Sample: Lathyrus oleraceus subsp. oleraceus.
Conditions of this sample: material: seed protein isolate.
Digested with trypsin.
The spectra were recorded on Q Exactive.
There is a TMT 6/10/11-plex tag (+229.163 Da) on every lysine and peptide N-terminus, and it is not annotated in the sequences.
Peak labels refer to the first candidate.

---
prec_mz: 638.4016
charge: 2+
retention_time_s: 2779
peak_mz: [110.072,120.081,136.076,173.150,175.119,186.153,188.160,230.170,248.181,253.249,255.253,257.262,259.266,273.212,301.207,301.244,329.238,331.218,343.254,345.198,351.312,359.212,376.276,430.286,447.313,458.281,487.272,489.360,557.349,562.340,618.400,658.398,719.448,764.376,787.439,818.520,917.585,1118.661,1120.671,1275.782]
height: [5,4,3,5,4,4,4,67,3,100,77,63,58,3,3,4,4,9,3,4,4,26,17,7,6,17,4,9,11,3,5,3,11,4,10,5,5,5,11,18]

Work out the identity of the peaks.
230.170 = intact tag, 331.218 = a1, 359.212 = b1, 376.276 = y1, 430.286 = a2, 458.281 = b2, 489.360 = y2, 557.349 = b3, 618.400 = y3, 658.398 = b4, 719.448 = y4, 787.439 = b5, 818.520 = y5, 917.585 = y6

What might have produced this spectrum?
EVVTELK
Confidence: 0.99
Lower-ranked matches: none in contention